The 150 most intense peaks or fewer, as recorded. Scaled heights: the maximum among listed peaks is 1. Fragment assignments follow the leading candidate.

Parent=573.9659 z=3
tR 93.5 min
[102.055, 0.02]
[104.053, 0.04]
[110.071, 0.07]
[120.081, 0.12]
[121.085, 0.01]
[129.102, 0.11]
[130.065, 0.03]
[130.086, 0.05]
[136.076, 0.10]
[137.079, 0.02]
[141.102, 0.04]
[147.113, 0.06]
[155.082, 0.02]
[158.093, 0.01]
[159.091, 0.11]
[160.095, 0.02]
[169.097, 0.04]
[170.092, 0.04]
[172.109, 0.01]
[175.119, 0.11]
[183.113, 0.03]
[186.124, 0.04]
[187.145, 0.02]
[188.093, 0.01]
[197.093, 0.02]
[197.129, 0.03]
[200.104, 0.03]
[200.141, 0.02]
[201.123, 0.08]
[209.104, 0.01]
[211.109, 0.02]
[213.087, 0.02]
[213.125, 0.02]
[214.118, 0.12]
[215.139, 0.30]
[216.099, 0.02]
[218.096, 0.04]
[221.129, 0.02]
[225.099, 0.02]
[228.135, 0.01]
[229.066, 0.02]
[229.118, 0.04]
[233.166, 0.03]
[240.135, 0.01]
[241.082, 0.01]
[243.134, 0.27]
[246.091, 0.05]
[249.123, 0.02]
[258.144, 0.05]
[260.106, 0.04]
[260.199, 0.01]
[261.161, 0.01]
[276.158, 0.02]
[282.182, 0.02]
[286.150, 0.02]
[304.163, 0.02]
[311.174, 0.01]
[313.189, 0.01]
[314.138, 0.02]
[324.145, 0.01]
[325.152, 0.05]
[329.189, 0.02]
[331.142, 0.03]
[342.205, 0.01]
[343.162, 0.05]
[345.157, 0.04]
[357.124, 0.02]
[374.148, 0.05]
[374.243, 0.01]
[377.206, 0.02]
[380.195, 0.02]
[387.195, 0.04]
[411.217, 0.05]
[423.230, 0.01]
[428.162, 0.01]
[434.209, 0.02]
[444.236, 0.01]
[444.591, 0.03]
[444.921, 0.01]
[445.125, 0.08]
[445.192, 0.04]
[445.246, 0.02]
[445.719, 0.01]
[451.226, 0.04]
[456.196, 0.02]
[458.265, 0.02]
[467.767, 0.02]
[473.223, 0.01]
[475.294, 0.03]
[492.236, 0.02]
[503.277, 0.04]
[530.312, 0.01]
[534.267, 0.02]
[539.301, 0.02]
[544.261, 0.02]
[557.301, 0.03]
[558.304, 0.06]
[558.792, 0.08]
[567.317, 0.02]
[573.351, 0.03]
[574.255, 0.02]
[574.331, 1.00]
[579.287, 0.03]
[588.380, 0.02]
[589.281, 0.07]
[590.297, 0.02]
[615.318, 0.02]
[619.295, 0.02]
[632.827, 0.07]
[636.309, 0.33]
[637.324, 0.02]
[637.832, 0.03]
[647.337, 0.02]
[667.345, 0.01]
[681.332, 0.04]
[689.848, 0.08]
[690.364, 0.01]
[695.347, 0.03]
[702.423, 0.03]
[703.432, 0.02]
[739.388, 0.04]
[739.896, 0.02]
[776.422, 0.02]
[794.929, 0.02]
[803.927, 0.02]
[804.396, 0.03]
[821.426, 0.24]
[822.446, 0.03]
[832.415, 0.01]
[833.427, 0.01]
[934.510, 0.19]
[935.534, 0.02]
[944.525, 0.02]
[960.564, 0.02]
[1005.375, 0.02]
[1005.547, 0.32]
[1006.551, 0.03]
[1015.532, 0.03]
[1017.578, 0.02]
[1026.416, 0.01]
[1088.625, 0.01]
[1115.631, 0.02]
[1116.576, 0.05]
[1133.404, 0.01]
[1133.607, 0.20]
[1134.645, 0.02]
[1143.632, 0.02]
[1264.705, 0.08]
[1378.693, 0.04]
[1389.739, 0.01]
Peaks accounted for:
102.055 → immonium E
104.053 → immonium M
120.081 → immonium F
121.085 → immonium F 13C
158.093 → y1-NH3
172.109 → QA-CO internal
175.119 → y1
186.124 → VN-CO internal
200.104 → QA internal
201.123 → EV-CO internal
211.109 → EV-H2O internal
214.118 → VN internal
215.139 → a2
218.096 → NM-CO internal
229.118 → EV internal
243.134 → b2
246.091 → NM internal
260.106 → MQ internal
286.150 → y2-H2O
304.163 → y2
313.189 → QAL internal
325.152 → EVN-H2O internal
331.142 → MQA internal
342.205 → b3
343.162 → EVN internal
345.157 → VNM internal
374.148 → NMQ internal
411.217 → y6++
445.192 → NMQA internal
451.226 → y3
473.223 → VNMQ internal
503.277 → y8++
558.304 → y9-H2O++
558.792 → y9-NH3++
579.287 → y4
632.827 → y10++
636.309 → y5
681.332 → y11-NH3++
689.848 → y11++
739.388 → y12++
739.896 → y12++ 13C
804.396 → y6-NH3
821.426 → y6
934.510 → y7
1005.547 → y8
1006.551 → y8 13C
1116.576 → y9-NH3
1133.607 → y9
1378.693 → y11
Rank 1: LEVNMQALK[+57.0215]GQFER
Assignment confidence: strong, 90%
Precursor mass error: -0.9 ppm
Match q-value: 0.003
Observed mass: 1718.876 Da

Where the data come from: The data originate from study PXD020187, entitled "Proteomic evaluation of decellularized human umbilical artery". Sample: Homo sapiens. Proteomic characterisation of human umbilical arteries before and after a detergent-based decellularization protocol, to judge preservation of extracellular matrix and cytoskeletal proteins for small diameter vascular grafts. Native (n=5) and decellularized (n=5) arteries were compared by label-free LC-MS/MS. Recorded for this sample: material: umbilical artery; treatment: decellularized (CHAPS then SDS detergent). The digesting enzyme was trypsin. Instrument: LTQ; fragmentation: HCD.